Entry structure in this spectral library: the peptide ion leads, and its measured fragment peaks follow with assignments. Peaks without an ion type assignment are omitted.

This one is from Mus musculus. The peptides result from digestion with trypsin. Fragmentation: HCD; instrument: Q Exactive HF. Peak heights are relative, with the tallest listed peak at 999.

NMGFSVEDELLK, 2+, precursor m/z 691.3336
120.081/999 (immonium F)
129.102/627 (y1-H2O)
130.086/291 (y1-NH3)
147.112/525 (y1)
169.097/277 (int. SV-H2O)
187.107/72 (int. SV)
199.180/192 (int. LL-CO)
215.138/222 (int. EL-CO)
217.080/69 (int. ED-CO)
218.095/752 (a2)
227.174/58 (int. LL)
229.063/374 (b2-NH3)
235.107/83 (int. FS)
243.134/204 (int. EL)
245.076/180 (int. ED)
246.090/930 (b2)
260.195/186 (y2)
286.084/158 (b3-NH3)
303.111/446 (b3)
373.280/194 (y3)
374.120/168 (int. EDE)
431.178/61 (int. SVED)
502.324/97 (y4)
617.353/67 (y5)
746.391/221 (y6)
845.452/226 (y7)
932.490/479 (y8)
1079.560/55 (y9)
1136.572/451 (y10)
Chance of being right: 99%